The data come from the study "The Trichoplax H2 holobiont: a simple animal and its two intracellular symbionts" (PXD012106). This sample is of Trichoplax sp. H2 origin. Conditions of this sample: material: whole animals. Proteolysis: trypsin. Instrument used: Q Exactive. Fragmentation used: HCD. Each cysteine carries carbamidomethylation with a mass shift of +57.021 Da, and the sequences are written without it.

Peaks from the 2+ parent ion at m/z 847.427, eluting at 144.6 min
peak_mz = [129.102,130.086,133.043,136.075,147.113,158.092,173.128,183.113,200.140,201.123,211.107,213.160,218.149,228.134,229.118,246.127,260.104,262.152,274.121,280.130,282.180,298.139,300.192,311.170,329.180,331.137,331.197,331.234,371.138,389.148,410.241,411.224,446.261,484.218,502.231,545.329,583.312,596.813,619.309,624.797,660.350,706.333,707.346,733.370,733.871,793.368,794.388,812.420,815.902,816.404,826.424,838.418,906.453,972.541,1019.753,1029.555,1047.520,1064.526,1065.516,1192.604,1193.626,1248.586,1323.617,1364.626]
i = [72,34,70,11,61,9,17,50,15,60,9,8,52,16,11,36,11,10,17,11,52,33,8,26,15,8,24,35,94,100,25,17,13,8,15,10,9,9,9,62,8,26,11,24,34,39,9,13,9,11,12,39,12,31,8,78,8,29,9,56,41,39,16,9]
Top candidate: EVCIYGPSKDVDLAK
Assignment confidence: 99%
Other candidates: n/a
Modified residues: only the fixed ones
Elemental formula: C74H120N18O25S
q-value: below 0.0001
Protein match: K Homology domain-containing protein (TRIADDRAFT_64399, B3SCJ7)
Protein positions: 119-133
Observed mass: 1692.839 Da
Explained peaks: 129.102 y1-H2O, 130.086 y1-NH3, 133.043 immonium C(cam), 136.075 immonium Y, 147.113 y1, 200.140 y2-H2O, 201.123 a2, 211.107 b2-H2O, 218.149 y2, 229.118 b2, 246.127 int CI-CO, 260.104 int VC, 274.121 int CI, 331.234 y3, 371.138 b3-H2O, 389.148 b3, 446.261 y4, 484.218 b4-H2O, 502.231 b4, 545.329 y5, 596.813 y11^2, 624.797 b11^2, 660.350 y6, 733.370 y13^2, 733.871 y13^2 M+1, 838.418 precursor-H2O^2, 972.541 y9, 1029.555 y10, 1192.604 y11, 1248.586 b11